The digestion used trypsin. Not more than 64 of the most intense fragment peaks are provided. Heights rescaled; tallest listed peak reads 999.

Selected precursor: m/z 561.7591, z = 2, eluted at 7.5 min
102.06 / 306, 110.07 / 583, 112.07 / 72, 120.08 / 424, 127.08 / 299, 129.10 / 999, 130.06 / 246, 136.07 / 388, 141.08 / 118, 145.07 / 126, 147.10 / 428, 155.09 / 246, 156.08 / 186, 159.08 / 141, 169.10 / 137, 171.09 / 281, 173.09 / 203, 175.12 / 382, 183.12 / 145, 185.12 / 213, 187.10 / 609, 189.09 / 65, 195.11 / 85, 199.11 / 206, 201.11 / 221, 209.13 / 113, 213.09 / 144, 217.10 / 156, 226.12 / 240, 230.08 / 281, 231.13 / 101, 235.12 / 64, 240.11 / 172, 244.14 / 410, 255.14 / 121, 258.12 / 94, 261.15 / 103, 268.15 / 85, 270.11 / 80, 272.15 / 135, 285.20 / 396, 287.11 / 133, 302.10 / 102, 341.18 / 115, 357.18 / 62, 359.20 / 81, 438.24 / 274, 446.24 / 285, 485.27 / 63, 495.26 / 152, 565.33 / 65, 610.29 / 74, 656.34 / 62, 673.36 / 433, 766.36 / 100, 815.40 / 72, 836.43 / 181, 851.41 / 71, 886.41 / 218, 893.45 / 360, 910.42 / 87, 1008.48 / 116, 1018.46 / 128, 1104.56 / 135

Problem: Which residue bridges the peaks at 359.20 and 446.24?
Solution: The spacing of 87.04 matches serine (S), whose residue mass is 87.03.

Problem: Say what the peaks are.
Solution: 136.07 is Imm-Y, 175.12 is y1, 359.20 is y3, 446.24 is y4, 656.34 is y6-17, 673.36 is y6, 836.43 is y7, 893.45 is y8, 1008.48 is y9

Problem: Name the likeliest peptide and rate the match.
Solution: NDGYNLSSPR - very high

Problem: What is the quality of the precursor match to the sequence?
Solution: Error in ppm: -5.8 (calculated m/z 561.7624).